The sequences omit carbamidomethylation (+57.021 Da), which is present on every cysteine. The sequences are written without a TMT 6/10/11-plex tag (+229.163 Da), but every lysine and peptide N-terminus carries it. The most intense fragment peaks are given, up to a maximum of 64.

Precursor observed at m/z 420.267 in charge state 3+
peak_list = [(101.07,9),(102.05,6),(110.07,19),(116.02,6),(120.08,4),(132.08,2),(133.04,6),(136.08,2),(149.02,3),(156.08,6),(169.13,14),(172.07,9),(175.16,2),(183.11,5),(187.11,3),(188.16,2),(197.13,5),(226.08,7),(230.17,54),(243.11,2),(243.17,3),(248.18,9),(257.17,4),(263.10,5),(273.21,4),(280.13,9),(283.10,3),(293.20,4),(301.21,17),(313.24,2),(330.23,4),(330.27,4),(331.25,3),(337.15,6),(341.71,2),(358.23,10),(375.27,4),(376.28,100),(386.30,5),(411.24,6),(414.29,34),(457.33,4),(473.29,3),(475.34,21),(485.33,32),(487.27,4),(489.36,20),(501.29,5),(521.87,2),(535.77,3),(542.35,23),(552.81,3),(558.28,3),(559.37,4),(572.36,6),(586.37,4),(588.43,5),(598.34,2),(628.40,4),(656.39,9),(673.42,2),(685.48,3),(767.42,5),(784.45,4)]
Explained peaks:
  376.28 y1 +K
  475.34 y2 +V
  301.21 b1 +A
  414.29 b2 +L
  485.33 b3 +A
  542.35 b4 +G
  656.39 b5 +N
  784.45 b6 +Q
  586.37 y3-NH3
  767.42 b6-NH3
  273.21 a1
  386.30 a2
  457.33 a3
  628.40 a5
  172.07 GN internal
  243.11 NQ internal
  101.07 immonium Q
  230.17 whole tag
Best match: ALAGNQVK (prob. 99%)
Modified residues: only the fixed ones | Formula: C50[13C]8H101N13[15N]2O15 | Monoisotopic mass: 1257.7811 Da | Matched intensity: 59% | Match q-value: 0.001 | Precursor neutral mass: 1257.779 Da | Peptide ends: one end was not made by the enzyme | Residues whose order the peaks leave open: none

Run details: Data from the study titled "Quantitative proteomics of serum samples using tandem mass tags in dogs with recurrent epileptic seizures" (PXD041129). The sample was taken from Canis lupus. Recorded for this sample: material: serum. The proteins underwent trypsin digestion. The instrument used was Q Exactive.